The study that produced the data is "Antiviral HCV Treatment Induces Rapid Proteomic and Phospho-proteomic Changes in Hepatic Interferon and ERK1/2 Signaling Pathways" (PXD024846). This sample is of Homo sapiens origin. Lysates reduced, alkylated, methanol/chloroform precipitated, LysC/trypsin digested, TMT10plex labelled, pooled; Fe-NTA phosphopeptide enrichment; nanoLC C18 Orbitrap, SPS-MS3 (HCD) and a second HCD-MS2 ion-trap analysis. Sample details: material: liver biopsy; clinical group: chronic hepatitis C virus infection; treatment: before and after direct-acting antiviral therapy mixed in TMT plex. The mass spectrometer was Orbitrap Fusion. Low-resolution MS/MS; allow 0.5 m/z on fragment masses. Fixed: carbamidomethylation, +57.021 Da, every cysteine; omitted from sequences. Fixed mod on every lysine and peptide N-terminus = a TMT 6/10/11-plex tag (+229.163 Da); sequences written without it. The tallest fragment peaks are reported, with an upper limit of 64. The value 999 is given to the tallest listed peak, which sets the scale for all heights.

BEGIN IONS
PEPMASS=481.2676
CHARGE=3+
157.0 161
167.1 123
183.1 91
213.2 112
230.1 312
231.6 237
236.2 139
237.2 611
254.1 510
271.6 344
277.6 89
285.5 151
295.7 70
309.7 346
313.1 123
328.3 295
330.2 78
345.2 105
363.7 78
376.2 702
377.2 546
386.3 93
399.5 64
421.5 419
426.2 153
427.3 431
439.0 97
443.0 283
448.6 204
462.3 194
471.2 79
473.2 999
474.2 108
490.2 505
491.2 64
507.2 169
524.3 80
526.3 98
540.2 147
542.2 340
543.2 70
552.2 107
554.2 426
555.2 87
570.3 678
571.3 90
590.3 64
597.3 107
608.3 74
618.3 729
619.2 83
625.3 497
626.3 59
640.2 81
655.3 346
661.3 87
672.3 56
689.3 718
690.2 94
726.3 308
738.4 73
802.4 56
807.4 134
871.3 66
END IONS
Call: M(ox)LQAIS(ph)PK - strong, 95%
Calculated monoisotopic mass: 1440.7817 Da | Error: -0.5 ppm | Cleavages seen: 6 of 7 | Measured neutral mass: 1440.781 Da | Residues the ladder does not order: M1-L2
Fragment annotation:
mz,ion
376.2,y(1) +K
473.2,y(2) +P
237.2,y(2)++
640.2,y(3) +S(ph)
490.2,b(2) +M(ox)L
618.3,b(3) +Q
689.3,b(4) +A
345.2,b(4)++
802.4,b(5) +I
542.2,y(3)-H3PO4
271.6,y(3)-H3PO4++
328.3,y(4)-H3PO4++
807.4,y(5)-NH3
363.7,y(5)-H3PO4++
524.3,y(7)-H2O++
672.3,b(4)-NH3
871.3,b(6)-H3PO4
590.3,a(3)
448.6,precursor-H3PO4+++
474.2,y(2) 13C
491.2,b(2) 13C
543.2,y(3)-H3PO4 13C
619.2,b(3) 13C
690.2,b(4) 13C